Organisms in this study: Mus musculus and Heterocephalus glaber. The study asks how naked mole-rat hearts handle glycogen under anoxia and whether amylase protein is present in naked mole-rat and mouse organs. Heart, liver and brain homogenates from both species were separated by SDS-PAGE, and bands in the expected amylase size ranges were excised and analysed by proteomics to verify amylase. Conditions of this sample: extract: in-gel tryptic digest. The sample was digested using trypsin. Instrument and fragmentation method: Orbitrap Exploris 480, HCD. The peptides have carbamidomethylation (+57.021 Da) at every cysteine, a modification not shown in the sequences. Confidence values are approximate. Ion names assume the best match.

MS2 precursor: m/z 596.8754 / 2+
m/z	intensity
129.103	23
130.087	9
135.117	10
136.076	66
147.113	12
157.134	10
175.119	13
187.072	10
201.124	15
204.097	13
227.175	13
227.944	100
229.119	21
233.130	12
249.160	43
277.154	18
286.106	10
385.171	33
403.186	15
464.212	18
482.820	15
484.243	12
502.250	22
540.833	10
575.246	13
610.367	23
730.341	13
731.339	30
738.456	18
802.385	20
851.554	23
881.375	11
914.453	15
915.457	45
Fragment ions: 147.113: y1 +K | 610.367: y5 | 738.456: y6 +K | 851.554: y7 +L | 482.820: y8++ +I | 229.119: b2 +ID | 129.103: y1-H2O | 130.087: y1-NH3 | 201.124: a2
Peptide call: IDILKNHLVK
How sure: 0.99
Calculated mass: 1191.7339 Da; Share of listed intensity explained: 22%; Neutral mass: 1191.736 Da; Residues whose order the peaks leave open: I1-D2, N6-V9